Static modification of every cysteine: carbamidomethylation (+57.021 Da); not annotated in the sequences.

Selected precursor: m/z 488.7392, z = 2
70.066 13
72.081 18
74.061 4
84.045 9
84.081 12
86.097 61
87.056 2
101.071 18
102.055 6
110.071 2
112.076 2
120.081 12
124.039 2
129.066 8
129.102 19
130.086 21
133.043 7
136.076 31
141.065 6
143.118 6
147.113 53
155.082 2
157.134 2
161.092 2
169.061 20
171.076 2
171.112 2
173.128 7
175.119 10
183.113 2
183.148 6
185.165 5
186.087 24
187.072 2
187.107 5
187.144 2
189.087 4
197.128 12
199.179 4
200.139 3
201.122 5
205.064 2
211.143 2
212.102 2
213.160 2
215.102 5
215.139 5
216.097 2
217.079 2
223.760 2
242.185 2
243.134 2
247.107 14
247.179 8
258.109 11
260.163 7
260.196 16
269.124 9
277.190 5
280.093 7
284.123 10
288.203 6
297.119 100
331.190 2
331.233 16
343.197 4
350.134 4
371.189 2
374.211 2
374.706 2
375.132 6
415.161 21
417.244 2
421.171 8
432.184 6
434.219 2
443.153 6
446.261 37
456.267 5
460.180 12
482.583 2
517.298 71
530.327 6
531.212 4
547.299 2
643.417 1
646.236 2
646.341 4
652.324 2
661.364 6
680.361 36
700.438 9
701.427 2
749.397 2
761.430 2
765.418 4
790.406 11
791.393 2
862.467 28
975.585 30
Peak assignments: y(1) at 147.11; y(2) at 260.20; y(3) at 331.23; y(4) at 446.26; y(5) at 517.30; y(6) at 680.36; b(2) at 169.06; b(3) at 297.12; b(4) at 460.18; y(1)-H2O at 129.10; y(1)-NH3 at 130.09; y(2)-H2O at 242.19; y(7)-H2O at 790.41; y(7)-NH3 at 791.39; b(3)-NH3 at 280.09; b(4)-NH3 at 443.15; a(1) at 84.05; a(2) at 141.07; a(3) at 269.12; a(4) at 432.18; int GQ at 186.09; int AD at 187.07; int ADA at 258.11; int YAD at 350.13; int ADAI at 371.19; int YADA at 421.17; imm(K-NH3) at 84.08; imm(L/I) at 86.10; imm(Q) at 101.07; imm(Y) at 136.08
Top candidate: (pyro)-QGQYADAIK (prob. 99%)
Elemental formula: C43H65N11O15
Theoretical neutral mass: 975.4662 Da
Error: -2.4 ppm
Share of listed intensity explained: 62%
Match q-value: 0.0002
Residues whose order the peaks leave open: Q1-G2

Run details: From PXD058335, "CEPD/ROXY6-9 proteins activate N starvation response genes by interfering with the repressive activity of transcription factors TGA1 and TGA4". The sample is from Arabidopsis thaliana. Experimental condition: strain: Col-0; material: root; treatment: biotin 150 µM, 1 h; extract: streptavidin pull-down of biotinylated proteins. Digestion was done with trypsin. Acquired on Q Exactive HF. Fragment m/z values are singly charged equivalents where a charge could be assigned, and as recorded otherwise.